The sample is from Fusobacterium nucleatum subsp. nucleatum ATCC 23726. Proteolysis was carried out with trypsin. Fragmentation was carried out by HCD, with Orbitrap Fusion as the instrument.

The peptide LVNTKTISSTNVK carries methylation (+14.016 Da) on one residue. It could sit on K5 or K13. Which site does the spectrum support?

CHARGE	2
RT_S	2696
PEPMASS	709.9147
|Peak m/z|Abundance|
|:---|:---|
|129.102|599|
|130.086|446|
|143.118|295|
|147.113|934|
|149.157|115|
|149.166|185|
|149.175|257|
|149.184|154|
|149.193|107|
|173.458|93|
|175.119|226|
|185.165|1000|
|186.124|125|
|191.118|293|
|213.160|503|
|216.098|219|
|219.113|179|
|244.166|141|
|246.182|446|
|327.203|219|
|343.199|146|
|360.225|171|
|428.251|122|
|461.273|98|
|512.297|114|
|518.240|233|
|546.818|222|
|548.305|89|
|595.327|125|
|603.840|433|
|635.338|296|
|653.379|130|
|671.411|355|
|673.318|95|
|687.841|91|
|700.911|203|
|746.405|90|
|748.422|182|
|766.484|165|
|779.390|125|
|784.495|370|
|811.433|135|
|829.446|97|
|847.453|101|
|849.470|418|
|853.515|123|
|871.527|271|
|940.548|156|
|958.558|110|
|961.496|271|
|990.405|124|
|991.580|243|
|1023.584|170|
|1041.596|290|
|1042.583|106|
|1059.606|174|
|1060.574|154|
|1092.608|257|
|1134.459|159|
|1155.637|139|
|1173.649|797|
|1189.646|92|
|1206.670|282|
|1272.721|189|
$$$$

When tested against y_1 at 147.113, y_2 at 246.182 and b_11 at 1173.649, the placement at K5 holds and the placement at K13 does not. Site = K5; peptide = LVNTK(+14.02)TISSTNVK.

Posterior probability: 90%
Annotation:
| m/z | ion |
|---|---|
| 147.113 | y_1 |
| 246.182 | y_2 |
| 360.225 | y_3 |
| 461.273 | y_4 |
| 548.305 | y_5 |
| 635.338 | y_6 |
| 748.422 | y_7 |
| 849.470 | y_8 |
| 991.580 | y_9 |
| 546.818 | y_10++ |
| 1206.670 | y_11 |
| 603.840 | y_11++ |
| 653.379 | y_12++ |
| 213.160 | b_2 |
| 327.203 | b_3 |
| 428.251 | b_4 |
| 671.411 | b_6 |
| 784.495 | b_7 |
| 871.527 | b_8 |
| 958.558 | b_9 |
| 1059.606 | b_10 |
| 1173.649 | b_11 |
| 1272.721 | b_12 |
| 129.102 | y_1-H2O |
| 130.086 | y_1-NH3 |
| 343.199 | y_3-NH3 |
| 1189.646 | y_11-NH3 |
| 595.327 | y_11-NH3++ |
| 766.484 | b_7-H2O |
| 853.515 | b_8-H2O |
| 940.548 | b_9-H2O |
| 1041.596 | b_10-H2O |
| 1042.583 | b_10-NH3 |
| 1155.637 | b_11-H2O |
| 185.165 | a_2 |
| 700.911 | precursor-H2O++ |
| 216.098 | NT internal |
| 244.166 | TK(+14.02) internal |